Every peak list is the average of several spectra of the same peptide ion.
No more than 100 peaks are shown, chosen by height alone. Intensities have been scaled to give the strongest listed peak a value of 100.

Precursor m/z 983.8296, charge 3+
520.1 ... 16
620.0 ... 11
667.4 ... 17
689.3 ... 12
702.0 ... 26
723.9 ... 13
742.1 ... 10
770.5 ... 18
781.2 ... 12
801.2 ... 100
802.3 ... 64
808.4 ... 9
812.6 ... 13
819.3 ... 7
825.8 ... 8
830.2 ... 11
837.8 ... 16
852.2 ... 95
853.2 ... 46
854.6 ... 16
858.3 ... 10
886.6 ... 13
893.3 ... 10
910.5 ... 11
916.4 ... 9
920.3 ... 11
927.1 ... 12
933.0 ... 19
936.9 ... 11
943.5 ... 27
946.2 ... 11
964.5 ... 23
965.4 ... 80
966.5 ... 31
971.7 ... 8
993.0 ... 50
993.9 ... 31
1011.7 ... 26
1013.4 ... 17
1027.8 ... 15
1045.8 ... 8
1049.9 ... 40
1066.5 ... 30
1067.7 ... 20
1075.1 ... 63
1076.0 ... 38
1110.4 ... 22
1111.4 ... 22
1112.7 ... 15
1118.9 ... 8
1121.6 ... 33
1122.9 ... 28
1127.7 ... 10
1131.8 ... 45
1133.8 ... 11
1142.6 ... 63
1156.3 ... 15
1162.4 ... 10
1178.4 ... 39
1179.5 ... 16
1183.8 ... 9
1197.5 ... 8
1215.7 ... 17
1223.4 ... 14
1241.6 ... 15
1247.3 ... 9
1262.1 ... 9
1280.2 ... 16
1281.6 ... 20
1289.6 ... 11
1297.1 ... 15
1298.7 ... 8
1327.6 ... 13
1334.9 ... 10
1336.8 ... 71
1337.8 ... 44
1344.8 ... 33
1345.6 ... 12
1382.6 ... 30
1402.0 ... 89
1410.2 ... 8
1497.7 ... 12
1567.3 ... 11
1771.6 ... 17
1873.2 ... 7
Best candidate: YVDYFLPIVADAEAGFGGVLNAFELMK 90%
Mods: none; Chemical formula: C140H205N29O39S; Explained intensity: 54%; Protein: Isocitrate lyase (aceA, P0A9G6); Protein positions: 147-173; Residues the ladder does not order: Y1-F5, P7-V9, A10-A14, G15-F16, N21-A22
Fragment matches: 520.1 = y4 | 667.4 = y5 | 852.2 = y7 | 965.4 = y8 | 1121.6 = y10 | 1178.4 = y11 | 1382.6 = y13 | 920.3 = y18^2 | 1075.1 = y21^2 | 1131.8 = y22^2 | 801.2 = b6 | 1110.4 = b9 | 1771.6 = b16 | 886.6 = b16^2 | 943.5 = b18^2 | 993.0 = b19^2 | 1049.9 = b20^2 | 1215.7 = b23^2 | 1280.2 = b24^2 | 1336.8 = b25^2 | 1402.0 = b26^2 | 819.3 = y16-17^2 | 1327.6 = b25-18^2 | 802.3 = b6 13C | 853.2 = y7 13C | 966.5 = y8 13C | 1179.5 = y11 13C

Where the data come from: Source organism: Escherichia coli. Peptides were fragmented with CID. MS2 resolution: low (0.5 m/z tolerance).